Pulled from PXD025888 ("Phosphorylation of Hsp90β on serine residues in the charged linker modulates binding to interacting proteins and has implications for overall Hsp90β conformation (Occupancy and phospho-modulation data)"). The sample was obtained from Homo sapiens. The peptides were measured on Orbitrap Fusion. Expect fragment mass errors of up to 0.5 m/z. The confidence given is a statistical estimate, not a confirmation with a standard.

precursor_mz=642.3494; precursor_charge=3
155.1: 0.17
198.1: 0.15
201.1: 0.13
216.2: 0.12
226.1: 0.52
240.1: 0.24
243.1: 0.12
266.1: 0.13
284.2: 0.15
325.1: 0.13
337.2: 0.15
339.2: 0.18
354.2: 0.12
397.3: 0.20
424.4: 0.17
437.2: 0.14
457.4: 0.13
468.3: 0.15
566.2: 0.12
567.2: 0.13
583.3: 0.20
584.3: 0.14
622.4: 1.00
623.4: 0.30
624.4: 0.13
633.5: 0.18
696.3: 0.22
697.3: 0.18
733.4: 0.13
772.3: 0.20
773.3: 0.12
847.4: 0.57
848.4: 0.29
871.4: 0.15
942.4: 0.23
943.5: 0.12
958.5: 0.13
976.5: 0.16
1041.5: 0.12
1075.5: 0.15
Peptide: unassigned
Precursor neutral mass: 1924.026 Da